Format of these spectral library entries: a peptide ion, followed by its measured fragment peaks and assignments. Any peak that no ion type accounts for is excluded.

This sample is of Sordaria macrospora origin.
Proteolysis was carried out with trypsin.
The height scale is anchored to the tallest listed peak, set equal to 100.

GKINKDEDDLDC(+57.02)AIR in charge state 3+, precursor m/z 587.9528
141.103	7	b3-H2O^2+
175.119	37	y1
186.124	26	b2
359.240	10	y3
519.271	59	y4
634.296	100	y5
747.374	24	y6
Match probability: 99%

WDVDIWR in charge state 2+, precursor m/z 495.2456
158.093	2	y1-NH3
159.092	100	imm W
175.119	29	y1
187.107	8	int(DV-CO)
215.102	5	int(DV)
274.118	5	a2
302.113	24	b2
330.127	4	int(DVD)
344.172	13	y2-NH3
361.198	24	y2
457.251	2	y3-NH3
474.281	51	y3
572.282	2	y4-NH3
589.307	49	y4
688.378	61	y5
803.400	63	y6
Match probability: 99%

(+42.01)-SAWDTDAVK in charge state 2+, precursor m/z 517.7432
72.080	12	imm V
84.081	7	imm K-NH3
102.055	4	a1
129.102	10	y1-H2O
130.050	5	b1
130.086	12	y1-NH3
147.113	23	y1
159.091	100	imm W
183.076	26	b2-H2O
201.087	1	b2
217.082	4	int(DT)
230.129	19	int(AW-CO)
246.181	11	y2
258.124	16	int(AW)
288.118	8	int(TDA)
302.112	5	int(WD)
314.097	2	int(DTD-H2O)
317.218	12	y3
332.108	10	int(DTD)
359.174	4	a3
373.152	3	int(AWD)
403.146	27	int(DTDA)
409.190	19	y7-NH3^2+
432.246	6	y4
515.286	1	y5-H2O
533.292	30	y5
630.310	6	y6-H2O
648.319	100	y6
834.399	29	y7
Match probability: 99%

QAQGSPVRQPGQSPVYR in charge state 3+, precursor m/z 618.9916
136.076	2	imm Y
155.081	12	int(PG)
172.108	14	a2
175.119	13	y1
182.092	21	b2-H2O
183.076	9	b2-NH3
200.103	11	b2
283.139	2	int(QPG)
310.149	4	b3-H2O
311.134	25	b3-NH3
321.154	2	y2-NH3
328.161	5	b3
338.183	2	y2
353.226	2	int(PVR)
368.156	7	b4-NH3
452.236	3	y8^2+
455.186	4	b5-NH3
481.287	2	int(PVRQ)
517.278	2	y4-NH3
534.303	13	y4
594.318	7	y10^2+
612.986	47	p-H2O^3+
621.333	12	y5
643.850	2	y11^2+
683.367	2	y12-H2O^2+
683.860	6	y12-NH3^2+
692.377	73	y12^2+
735.892	15	y13^2+
749.392	8	y6
755.395	4	y14-H2O^2+
806.417	9	y7
807.408	2	b8-NH3
819.423	4	y15-H2O^2+
819.922	15	y15-NH3^2+
828.432	64	y15^2+
863.957	10	y16^2+
903.466	22	y8
935.463	6	b9-NH3
1031.523	4	y9
1527.801	100	y14
Match probability: 99%

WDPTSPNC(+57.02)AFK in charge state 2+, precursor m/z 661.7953
120.081	10	imm F
129.102	7	y1-H2O
130.086	5	y1-NH3
147.112	9	y1
159.091	31	imm W
171.113	24	int(PT-CO)
181.097	11	int(PT-H2O)
185.091	3	int(SP)
199.107	23	int(PT)
268.129	19	int(PTS-H2O)
274.118	7	a2
286.140	6	int(PTS)
294.181	8	y2
302.113	20	b2
365.218	2	y3
368.676	6	y6^2+
372.133	2	int(PNC(+57.02))
403.186	14	y7-H2O^2+
412.192	2	y7^2+
443.169	7	int(PNC(+57.02)A)
502.235	4	y9-H2O^2+
511.242	54	y9^2+
525.249	8	y4
587.244	2	b5
590.238	3	int(PNC(+57.02)AF)
639.287	5	y5
653.279	2	p-NH3^2+
719.316	2	y6-NH3
736.344	93	y6
805.358	8	y7-H2O
823.374	100	y7
906.413	3	y8-H2O
924.422	68	y8
1003.458	7	y9-H2O
1021.475	93	y9
1136.501	8	y10
Match probability: 99%